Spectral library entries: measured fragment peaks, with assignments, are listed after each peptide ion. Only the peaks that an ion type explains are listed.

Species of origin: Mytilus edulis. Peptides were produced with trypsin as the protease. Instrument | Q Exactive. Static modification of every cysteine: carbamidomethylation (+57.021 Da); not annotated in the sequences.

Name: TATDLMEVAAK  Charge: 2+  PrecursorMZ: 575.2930
84.045	9	imm E-H2O
84.081	10	imm K-NH3
86.096	100	imm L/I
88.039	22	imm D
102.055	6	imm E
129.102	13	y(1)-H2O
130.086	9	y(1)-NH3
145.096	59	a(2)
147.112	10	y(1)
173.091	33	b(2)
200.139	67	y(2)-H2O
201.122	25	y(2)-NH3
218.149	11	y(2)
289.185	15	y(3)
330.164	6	int(TDL)
360.158	8	int(DLM)
388.255	13	y(4)
517.293	17	y(5)
648.336	23	y(6)
761.419	14	y(7)
876.441	12	y(8)
977.492	21	y(9)
Certainty: confident, 99%